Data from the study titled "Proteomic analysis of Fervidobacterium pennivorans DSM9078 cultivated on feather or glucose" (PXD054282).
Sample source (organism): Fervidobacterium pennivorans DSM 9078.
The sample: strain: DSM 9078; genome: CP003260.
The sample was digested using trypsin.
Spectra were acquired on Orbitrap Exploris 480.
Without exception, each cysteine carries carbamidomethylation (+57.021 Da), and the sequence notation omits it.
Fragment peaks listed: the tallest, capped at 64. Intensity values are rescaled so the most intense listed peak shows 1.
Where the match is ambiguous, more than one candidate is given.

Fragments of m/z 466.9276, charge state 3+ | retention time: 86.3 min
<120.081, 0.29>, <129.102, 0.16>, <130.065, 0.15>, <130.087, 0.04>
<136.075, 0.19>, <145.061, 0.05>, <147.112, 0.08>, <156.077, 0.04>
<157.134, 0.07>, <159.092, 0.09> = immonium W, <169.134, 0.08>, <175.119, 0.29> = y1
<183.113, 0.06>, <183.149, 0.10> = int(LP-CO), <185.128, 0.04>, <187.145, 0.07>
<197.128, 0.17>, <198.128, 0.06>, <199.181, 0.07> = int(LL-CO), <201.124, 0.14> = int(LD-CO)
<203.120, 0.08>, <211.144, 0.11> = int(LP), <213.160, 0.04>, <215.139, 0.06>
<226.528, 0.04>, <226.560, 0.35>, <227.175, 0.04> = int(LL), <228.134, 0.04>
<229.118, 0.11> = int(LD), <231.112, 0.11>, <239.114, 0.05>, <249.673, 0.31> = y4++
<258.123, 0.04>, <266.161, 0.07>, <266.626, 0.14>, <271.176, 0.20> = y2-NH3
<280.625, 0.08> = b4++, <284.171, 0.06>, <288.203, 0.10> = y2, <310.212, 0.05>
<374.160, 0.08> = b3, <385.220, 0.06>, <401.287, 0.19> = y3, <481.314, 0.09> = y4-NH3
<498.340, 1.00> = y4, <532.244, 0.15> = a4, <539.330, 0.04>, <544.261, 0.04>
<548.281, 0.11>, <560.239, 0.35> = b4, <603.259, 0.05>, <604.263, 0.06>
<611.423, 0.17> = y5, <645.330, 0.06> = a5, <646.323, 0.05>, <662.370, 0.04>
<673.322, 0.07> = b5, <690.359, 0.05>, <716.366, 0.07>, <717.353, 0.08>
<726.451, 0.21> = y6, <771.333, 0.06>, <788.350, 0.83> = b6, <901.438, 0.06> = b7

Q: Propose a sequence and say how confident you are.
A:
1) RCGWLDLPLLR (99%)

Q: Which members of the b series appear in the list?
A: b3, b4, b5, b6 and b7.

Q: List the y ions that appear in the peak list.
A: y1, y2, y3, y4, y5 and y6.

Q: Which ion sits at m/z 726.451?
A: m/z: 726.451 | Ion: y6 | Description: the last 6 residues (DLPLLR), charge 1+